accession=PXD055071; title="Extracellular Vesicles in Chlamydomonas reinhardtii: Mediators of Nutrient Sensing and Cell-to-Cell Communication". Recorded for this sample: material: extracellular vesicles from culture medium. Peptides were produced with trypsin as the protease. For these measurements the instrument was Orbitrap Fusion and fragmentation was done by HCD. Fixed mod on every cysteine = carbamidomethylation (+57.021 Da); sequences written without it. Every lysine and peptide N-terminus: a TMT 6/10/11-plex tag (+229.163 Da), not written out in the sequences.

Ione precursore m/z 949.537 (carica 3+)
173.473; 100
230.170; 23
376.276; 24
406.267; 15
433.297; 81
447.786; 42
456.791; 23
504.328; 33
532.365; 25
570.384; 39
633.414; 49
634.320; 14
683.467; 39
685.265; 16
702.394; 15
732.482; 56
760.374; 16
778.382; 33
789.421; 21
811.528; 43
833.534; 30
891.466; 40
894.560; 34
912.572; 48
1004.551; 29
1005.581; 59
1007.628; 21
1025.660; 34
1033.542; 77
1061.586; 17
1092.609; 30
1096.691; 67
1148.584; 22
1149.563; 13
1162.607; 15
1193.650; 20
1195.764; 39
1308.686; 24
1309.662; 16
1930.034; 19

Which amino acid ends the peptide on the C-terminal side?
K, lysine.

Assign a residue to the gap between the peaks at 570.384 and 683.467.
The two peaks differ by 113.083; this matches leucine or isoleucine (L/I), residue mass 113.084.

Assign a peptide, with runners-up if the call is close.
GVLALQTIAVTNQDTSGN[+0.9840]TVTVGK (very likely, 95%)

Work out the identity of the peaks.
tag ion: 230.170
y1+: 376.276
y2+: 433.297
y3+: 532.365
b4+: 570.384
y4+: 633.414
b5+: 683.467
y5+: 732.482
b6+: 811.528
y6+: 833.534
b7-H2O+: 894.560
b7+: 912.572
y8+: 1005.581
b8+: 1025.660
y9+: 1092.609
b9+: 1096.691
y10+: 1193.650
b10+: 1195.764
y11+: 1308.686

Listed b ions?
b4, b5, b6, b7, b8, b9 and b10.